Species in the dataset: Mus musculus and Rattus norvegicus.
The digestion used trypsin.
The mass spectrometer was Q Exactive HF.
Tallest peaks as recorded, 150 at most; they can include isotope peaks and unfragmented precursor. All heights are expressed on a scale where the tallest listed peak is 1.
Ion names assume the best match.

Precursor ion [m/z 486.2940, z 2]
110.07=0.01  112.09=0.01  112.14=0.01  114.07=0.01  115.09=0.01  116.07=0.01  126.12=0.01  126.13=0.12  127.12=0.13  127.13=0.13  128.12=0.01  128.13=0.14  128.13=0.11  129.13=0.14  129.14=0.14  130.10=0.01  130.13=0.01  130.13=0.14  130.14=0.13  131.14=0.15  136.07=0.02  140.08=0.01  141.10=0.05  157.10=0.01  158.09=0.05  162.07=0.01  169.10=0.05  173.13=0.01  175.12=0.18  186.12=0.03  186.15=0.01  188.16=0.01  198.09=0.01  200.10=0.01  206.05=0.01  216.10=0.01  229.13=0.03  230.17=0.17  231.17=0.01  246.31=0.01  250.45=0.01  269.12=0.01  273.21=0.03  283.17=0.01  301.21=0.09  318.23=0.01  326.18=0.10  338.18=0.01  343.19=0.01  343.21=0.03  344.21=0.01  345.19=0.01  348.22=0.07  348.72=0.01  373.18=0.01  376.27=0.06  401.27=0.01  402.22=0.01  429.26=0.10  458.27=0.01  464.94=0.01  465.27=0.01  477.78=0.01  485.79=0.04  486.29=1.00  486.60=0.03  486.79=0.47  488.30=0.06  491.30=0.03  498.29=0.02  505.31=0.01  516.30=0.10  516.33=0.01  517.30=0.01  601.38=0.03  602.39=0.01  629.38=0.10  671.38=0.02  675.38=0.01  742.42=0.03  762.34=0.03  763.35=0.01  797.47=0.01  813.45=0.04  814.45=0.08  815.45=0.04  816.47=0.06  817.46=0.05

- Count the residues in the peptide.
  The peptide has 7 residues.

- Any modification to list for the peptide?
  Yes, it has a TMT 6/10/11-plex tag on the N-terminus.

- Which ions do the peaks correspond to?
  175.12 y1, 343.21 y3, 671.38 y6, 301.21 b1, 429.26 b2, 516.30 b3, 629.38 b4, 797.47 b6, 158.09 y1-NH3, 229.13 y2-NH3, 326.18 y3-NH3, 498.29 b3-H2O, 273.21 a1, 401.27 a2, 488.30 a3, 601.38 a4, 477.78 parent-NH3++, 486.29 parent++, 141.10 internal PA-CO, 169.10 internal PA, 198.09 internal QS-H2O, 216.10 internal QS, 112.09 imm R-NH3, 230.17 cleaved tag, 126.12 tag reporter, 126.13 tag reporter, 127.12 tag reporter, 127.13 tag reporter, 128.12 tag reporter, 128.13 tag reporter, 128.13 tag reporter, 129.13 tag reporter, 129.14 tag reporter, 130.13 tag reporter, 130.13 tag reporter, 130.14 tag reporter, 131.14 tag reporter, 231.17 cleaved tag M+1, 344.21 y3 M+1, 486.79 parent++ M+1, 517.30 b3 M+1, 602.39 a4 M+1

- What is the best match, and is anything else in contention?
  [TMT6plex]-AQSIPAR
Conf.: 85%

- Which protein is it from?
  Craniofacial development protein 1 (Cfdp1, Q75UQ2, Rattus norvegicus), residues 55 to 61.

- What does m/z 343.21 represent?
  Ion y3 is the peak at m/z 343.21: the last 3 residues (PAR), charge 1+.

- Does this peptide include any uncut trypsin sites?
  Missed cleavages: none.